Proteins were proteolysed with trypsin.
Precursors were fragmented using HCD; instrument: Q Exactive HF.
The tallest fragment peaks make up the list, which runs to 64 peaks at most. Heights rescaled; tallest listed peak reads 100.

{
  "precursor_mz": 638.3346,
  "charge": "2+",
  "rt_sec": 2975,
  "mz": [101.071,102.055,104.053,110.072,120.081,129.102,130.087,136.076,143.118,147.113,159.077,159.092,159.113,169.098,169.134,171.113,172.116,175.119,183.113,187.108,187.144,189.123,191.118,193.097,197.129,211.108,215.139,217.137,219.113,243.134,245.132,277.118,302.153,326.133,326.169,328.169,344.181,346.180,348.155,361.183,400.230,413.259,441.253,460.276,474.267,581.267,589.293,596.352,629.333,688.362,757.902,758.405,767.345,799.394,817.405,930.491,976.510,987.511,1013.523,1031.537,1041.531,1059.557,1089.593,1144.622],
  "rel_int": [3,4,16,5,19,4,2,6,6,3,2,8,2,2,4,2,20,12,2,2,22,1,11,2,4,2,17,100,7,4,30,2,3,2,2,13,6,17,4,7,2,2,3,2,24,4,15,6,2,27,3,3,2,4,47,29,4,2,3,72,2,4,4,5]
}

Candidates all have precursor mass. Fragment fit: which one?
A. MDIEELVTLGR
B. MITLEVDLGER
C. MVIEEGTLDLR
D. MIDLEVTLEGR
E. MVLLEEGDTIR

Best fit: B
Ion matches (b and y): 2 for A, 11 for B, 2 for C, 6 for D and 2 for E.

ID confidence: very high, 99%
Peak annotations: 102.055 (E immonium), 104.053 (M immonium), 143.118 (internal-LG-CO), 171.113 (internal-LG), 175.119 (y1), 187.144 (internal-IT-CO), 197.129 (internal-IT-H2O), 215.139 (internal-IT), 217.137 (a2), 243.134 (internal-LE), 245.132 (b2), 326.169 (internal-TLE-H2O), 328.169 (b3-H2O), 344.181 (internal-TLE), 346.180 (b3), 361.183 (y3), 441.253 (b4-H2O), 474.267 (y4), 589.293 (y5), 629.333 (precursor-H2O^2+), 688.362 (y6), 799.394 (y7-H2O), 817.405 (y7), 930.491 (y8), 1013.523 (y9-H2O), 1031.537 (y9), 1144.622 (y10)